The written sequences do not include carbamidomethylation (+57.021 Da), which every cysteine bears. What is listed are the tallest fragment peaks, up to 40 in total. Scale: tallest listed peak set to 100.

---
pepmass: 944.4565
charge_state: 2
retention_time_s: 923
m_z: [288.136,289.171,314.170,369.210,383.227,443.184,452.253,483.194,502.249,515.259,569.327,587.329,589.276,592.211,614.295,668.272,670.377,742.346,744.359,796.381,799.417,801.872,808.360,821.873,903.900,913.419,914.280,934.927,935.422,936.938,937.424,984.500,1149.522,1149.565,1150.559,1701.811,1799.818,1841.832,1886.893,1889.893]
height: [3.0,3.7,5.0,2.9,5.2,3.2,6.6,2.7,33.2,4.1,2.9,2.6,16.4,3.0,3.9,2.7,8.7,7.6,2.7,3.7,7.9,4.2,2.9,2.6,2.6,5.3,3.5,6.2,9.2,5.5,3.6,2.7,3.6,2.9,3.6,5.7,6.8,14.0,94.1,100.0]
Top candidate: VSVLTSTGDDNPISPEEK (probable, 90%)
PTMs: none
Calculated monoisotopic mass: 1886.9109 Da
Precursor error: -6.6 ppm
Matched intensity: 20%
Cleavages seen: 6 of 17
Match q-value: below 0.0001
Organism: Akkermansia muciniphila
Precursor neutral mass: 1886.898 Da
Assigned peaks: y(4) = 502.249, y(5) = 589.276, y(7) = 799.417, y(15)²⁺ = 801.872, y(16) = 1701.811, b(6) = 587.329, b(6)-H2O = 569.327, b(7)-H2O = 670.377

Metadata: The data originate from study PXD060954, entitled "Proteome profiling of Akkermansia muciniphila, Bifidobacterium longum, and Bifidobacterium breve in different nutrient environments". The sample was taken from Akkermansia muciniphila ATCC BAA-835. The sample: strain: ATCC BAA-835; treatment: monoculture; medium: BHI base medium; material: cell pellet; time: 24 h. Cleavage enzyme: trypsin. Tandem mass spectra were obtained on timsTOF Pro.